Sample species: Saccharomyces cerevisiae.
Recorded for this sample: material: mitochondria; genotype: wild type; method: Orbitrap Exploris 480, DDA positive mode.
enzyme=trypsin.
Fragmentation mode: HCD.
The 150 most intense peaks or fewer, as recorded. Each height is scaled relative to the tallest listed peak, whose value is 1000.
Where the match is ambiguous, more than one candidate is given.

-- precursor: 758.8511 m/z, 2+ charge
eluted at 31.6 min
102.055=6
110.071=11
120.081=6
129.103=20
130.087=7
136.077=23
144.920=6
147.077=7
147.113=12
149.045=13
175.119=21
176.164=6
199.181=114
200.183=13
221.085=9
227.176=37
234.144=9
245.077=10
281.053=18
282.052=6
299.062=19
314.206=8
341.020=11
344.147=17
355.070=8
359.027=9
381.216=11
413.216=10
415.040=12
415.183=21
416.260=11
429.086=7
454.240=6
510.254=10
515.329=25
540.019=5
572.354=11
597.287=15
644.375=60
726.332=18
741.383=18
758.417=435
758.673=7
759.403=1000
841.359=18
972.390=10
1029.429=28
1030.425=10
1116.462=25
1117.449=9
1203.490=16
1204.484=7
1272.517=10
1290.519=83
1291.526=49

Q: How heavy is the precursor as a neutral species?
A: The neutral mass is 1515.688 Da, from (m/z − 1.00728) × 2.

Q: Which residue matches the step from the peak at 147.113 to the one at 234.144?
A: The gap equals 87.031 and corresponds to serine (S), which has a residue mass of 87.032.

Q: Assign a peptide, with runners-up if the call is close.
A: IISSSGMDESEFSK (very high)

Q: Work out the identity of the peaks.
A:
imm E	102.055
imm F	120.081
y1-H2O	129.103
y1-NH3	130.087
y1	147.113
a2	199.181
a2 13C	200.183
b2	227.176
y2	234.144
internal DE	245.077
b3	314.206
y3	381.216
y4	510.254
y5	597.287
y6	726.332
y7	841.359
y8	972.390
y9	1029.429
y9 13C	1030.425
y10	1116.462
y11	1203.490
y11 13C	1204.484
y12-H2O	1272.517
y12	1290.519
y12 13C	1291.526

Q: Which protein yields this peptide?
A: ATPase expression protein 2, mitochondrial (AEP2, P22136), residues 105 to 118.

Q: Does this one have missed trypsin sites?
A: The peptide contains none.

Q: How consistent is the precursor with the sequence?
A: The error is +7.5 ppm relative to the theoretical m/z of 758.8454.